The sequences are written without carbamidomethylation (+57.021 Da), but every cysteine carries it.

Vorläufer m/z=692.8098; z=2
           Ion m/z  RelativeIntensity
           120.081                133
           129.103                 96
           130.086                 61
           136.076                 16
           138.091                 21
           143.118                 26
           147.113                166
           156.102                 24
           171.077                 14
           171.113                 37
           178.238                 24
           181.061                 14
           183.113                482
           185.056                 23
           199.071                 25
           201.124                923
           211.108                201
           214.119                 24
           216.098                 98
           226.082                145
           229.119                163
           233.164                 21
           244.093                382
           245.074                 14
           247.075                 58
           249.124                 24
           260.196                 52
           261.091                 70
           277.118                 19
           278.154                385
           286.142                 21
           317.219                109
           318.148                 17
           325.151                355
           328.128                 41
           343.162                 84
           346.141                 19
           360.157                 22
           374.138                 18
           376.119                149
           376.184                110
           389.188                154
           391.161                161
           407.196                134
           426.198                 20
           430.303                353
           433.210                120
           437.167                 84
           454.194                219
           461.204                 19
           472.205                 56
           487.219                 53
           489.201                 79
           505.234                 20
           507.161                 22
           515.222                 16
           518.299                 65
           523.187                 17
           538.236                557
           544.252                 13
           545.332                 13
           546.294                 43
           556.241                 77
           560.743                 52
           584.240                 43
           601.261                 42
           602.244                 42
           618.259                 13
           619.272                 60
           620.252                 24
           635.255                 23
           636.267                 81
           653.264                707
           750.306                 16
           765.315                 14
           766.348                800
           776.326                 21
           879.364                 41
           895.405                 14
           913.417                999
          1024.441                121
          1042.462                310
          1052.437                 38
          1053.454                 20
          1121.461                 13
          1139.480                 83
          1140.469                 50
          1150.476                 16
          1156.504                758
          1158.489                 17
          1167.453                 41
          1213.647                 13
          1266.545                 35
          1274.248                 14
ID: EVNEFLDMEMK (high, 99%)
PTMs: none | Molecular formula: C59H93N13O21S2 | Precursor error: +0.0 ppm | Explained intensity: 78% | Bonds covered: 9 of 10 | Organism: Trichoplusia ni | Neutral mass: 1383.605 Da | Order not shown by the fragments: E1-V2
Annotation: imm F at 120.081, y1-H2O at 129.103, y1-NH3 at 130.086, y1 at 147.113, a2 at 201.124, b2-H2O at 211.108, int VN at 214.119, int NE-CO at 216.098, int NE-H2O at 226.082, b2 at 229.119, int NE at 244.093, int DM at 247.075, int EF-CO at 249.124, int ME at 261.091, int EF at 277.118, y2 at 278.154, b3-H2O at 325.151, b3 at 343.162, int LDM at 360.157, int DME at 376.119, y3-H2O at 389.188, int NEF at 391.161, y3 at 407.196, b4-H2O at 454.194, b4 at 472.205, int LDME at 489.201, int EFLD at 505.234, int DMEM at 507.161, y4 at 538.236, b5-H2O at 601.261, b5-NH3 at 602.244, b5 at 619.272, y5-H2O at 635.255, y5 at 653.264, y6 at 766.348, y7-H2O at 895.405, y7 at 913.417, y8-H2O at 1024.441, y8 at 1042.462, y9-NH3 at 1139.480, y9 at 1156.504

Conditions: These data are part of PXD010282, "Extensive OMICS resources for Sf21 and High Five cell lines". The study covers Spodoptera frugiperda and Trichoplusia ni. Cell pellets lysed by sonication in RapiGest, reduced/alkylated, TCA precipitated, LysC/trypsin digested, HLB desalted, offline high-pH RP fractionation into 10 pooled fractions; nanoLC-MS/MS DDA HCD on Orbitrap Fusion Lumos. Sample details: strain: High Five; material: cells; extract: tryptic peptides, high pH reversed-phase prefractionated; method: MaxQuant Andromeda peak list, HCD FTMS. For digestion, trypsin was used. Fragment m/z values are singly charged equivalents where a charge could be assigned, and as recorded otherwise.